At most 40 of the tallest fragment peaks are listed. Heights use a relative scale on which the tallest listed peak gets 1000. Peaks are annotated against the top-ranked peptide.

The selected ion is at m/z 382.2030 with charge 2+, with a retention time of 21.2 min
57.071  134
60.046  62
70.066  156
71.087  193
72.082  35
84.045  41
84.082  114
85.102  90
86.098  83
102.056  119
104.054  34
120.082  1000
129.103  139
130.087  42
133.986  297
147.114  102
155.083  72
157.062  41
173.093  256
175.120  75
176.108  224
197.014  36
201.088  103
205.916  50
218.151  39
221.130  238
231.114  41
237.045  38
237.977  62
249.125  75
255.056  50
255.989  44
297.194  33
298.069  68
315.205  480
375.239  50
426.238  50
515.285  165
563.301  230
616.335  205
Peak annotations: F immonium 120.08 | y3 315.21 | int TA 173.09 | a2 221.13 | y6 616.34 | y5 515.29 | P immonium 70.07 | y1-H2O 129.10 | E immonium 102.06 | K-NH3 immonium 84.08 | int AE 201.09 | y1 147.11 | b2 249.13 | int TA-H2O 155.08 | y4-H2O 426.24 | y1-NH3 130.09 | E-H2O immonium 84.05 | b2-H2O 231.11 | y2 218.15 | y3-H2O 297.19
Interpretation: FTAEPAK
Match probability: 99%
Calculated mass: 762.3912 Da
Matched intensity: 65%
Stretches of unproven order: A3-E4

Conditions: Protease used: trypsin. The peptides were measured on Q Exactive.